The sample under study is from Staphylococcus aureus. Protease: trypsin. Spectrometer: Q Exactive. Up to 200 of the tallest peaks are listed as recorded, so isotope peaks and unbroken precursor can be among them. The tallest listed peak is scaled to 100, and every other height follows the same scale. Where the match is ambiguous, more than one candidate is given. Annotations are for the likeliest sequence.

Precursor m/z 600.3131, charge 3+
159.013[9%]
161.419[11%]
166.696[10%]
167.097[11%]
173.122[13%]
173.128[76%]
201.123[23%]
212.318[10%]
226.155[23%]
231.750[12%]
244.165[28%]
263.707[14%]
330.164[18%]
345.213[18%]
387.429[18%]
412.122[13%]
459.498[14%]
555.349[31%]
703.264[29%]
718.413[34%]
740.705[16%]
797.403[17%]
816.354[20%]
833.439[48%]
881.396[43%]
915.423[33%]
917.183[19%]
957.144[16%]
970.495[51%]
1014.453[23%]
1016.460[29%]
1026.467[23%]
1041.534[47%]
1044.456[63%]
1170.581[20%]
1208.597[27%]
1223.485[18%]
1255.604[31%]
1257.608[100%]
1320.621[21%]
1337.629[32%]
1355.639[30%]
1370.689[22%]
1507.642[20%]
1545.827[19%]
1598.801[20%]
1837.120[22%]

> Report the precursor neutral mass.
Evaluating 3 × (m/z − 1.00728) gives 1797.917 Da.

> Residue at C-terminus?
Lysine [K].

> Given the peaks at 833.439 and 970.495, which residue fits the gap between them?
Between the peaks lies a gap of 137.056, matching histidine (H), for which the residue mass is 137.059.

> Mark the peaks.
173.128 [a2]; 201.123 [b2]; 226.155 [y2-H2O]; 244.165 [y2]; 330.164 [b3]; 345.213 [y3]; 555.349 [y5]; 718.413 [y6]; 833.439 [y7]; 970.495 [y8]; 1041.534 [y9]; 1170.581 [y10]; 1257.608 [y11]; 1370.689 [y12]; 1598.801 [y14]

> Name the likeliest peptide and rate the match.
SIEVISEAHDYPITPK
ID confidence: 99%
Other contenders: none in contention

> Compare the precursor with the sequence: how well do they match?
Taking 600.3122 as the calculated m/z, the error equals +1.4 ppm.

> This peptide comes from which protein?
Asparagine--tRNA ligase (asnS, P67571), residues 91 to 106.

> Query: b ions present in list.
b2 and b3.